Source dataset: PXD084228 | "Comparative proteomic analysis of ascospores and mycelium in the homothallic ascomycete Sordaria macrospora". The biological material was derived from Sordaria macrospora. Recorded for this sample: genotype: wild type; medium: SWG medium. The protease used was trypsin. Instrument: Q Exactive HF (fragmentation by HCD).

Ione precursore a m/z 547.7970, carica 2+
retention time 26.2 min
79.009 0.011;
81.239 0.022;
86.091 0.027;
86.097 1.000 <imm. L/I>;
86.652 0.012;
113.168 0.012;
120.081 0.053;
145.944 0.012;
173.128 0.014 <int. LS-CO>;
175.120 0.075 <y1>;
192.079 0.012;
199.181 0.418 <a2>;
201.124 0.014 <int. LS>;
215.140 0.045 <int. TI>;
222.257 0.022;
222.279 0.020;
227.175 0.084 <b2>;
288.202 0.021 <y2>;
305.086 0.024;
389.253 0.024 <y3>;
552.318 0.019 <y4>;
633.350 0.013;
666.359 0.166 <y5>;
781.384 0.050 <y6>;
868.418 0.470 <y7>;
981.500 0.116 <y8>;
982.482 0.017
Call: ILSDNYTIR, almost certain
Mass error: +2.4 ppm; Share of listed intensity explained: 91%; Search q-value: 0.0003; From protein: Ketoreductase domain-containing protein (SMACR_06813, A0A8S8ZPS9); Protein positions: 87-95; Taxon: Sordaria macrospora; Precursor neutral mass: 1093.579 Da